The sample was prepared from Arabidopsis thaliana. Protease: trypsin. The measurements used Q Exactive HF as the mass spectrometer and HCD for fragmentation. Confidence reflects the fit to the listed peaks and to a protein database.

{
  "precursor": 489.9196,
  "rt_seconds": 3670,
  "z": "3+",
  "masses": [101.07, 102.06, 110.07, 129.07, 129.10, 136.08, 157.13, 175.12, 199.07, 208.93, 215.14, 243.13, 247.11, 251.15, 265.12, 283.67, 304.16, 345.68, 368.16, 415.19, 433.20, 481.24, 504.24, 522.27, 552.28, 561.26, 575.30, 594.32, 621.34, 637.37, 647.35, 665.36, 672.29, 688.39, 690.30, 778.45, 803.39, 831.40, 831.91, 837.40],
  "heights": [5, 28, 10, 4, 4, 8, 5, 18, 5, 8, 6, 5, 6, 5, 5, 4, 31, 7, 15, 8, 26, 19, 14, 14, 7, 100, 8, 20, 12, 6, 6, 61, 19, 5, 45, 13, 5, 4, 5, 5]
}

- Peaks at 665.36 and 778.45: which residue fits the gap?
  The two peaks differ by 113.09; this matches leucine or isoleucine (L/I), residue mass 113.08.

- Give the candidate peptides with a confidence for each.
  TEHLLALEGAEER
P(correct): 0.99
Other contenders: -

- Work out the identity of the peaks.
  101.07 [GA-CO internal], 102.06 [immonium E], 110.07 [immonium H], 129.07 [GA internal], 175.12 [y1], 215.14 [LE-CO internal], 243.13 [LE internal], 251.15 [HL internal], 304.16 [y2], 368.16 [b3], 415.19 [y3-H2O], 433.20 [y3], 481.24 [b4], 504.24 [y4], 561.26 [y5], 594.32 [b5], 637.37 [a6], 647.35 [b6-H2O], 665.36 [b6], 672.29 [y6-H2O], 690.30 [y6], 778.45 [b7], 803.39 [y7]